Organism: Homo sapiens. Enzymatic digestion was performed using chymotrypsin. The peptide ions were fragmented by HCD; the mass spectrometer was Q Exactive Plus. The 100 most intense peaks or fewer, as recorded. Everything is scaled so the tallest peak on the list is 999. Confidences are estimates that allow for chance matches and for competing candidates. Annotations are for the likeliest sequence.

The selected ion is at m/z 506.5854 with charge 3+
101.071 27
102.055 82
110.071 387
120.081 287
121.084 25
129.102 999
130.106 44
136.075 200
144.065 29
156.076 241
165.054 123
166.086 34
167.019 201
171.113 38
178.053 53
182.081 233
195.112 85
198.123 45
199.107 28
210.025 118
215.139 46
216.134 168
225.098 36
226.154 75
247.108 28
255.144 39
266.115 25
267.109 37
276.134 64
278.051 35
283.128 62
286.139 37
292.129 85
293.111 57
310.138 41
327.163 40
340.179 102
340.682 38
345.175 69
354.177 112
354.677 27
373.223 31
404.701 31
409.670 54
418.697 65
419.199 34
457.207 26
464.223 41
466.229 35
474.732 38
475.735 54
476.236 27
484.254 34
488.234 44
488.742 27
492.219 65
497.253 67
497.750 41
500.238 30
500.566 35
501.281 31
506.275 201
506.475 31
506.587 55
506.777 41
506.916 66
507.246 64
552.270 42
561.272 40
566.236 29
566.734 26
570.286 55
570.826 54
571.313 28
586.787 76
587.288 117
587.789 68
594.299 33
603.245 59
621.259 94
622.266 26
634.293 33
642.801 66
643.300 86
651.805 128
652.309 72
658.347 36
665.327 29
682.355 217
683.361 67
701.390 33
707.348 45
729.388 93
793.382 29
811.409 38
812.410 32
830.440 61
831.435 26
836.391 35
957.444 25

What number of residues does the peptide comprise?
Peptide length = 13 residues.

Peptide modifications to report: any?
No, none to report.

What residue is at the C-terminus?
Tyrosine, Y.

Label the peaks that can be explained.
101.071 immonium Q, 102.055 immonium E, 110.071 immonium H, 120.081 immonium F, 121.084 immonium F+i, 136.075 immonium Y, 182.081 y1, 198.123 b2-18, 199.107 b2-17, 216.134 b2, 292.129 y2-18, 293.111 y2-17, 310.138 y2, 327.163 b3-18, 345.175 b3, 354.177 b7(2+), 354.677 b7(2+)+i, 373.223 internal PKF, 418.697 b8(2+), 419.199 b8(2+)+i, 457.207 y3, 474.732 y7(2+), 501.281 internal PKFQ, 506.587 precursor(3+), 552.270 b6-18, 570.286 b6, 587.288 y10(2+), 587.789 y10(2+)+i, 642.801 y11-18(2+), 643.300 y11-17(2+), 651.805 y11(2+), 652.309 y11(2+)+i, 665.327 y5-17, 682.355 y5, 683.361 y5+i, 707.348 b7, 793.382 y6-18, 811.409 y6, 812.410 y6+i, 836.391 b8

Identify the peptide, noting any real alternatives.
SKEGPAHEPKFQY
Certainty: 99%

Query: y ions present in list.
y1, y2, y3, y5, y6, y7, y10 and y11.

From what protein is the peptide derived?
Double-stranded RNA-specific adenosine deaminase (ADAR, P55265), residues 636 to 648.

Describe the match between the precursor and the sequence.
From the calculated m/z, 506.5843, an error of +2.2 ppm follows.

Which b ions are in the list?
b2, b3, b6, b7 and b8.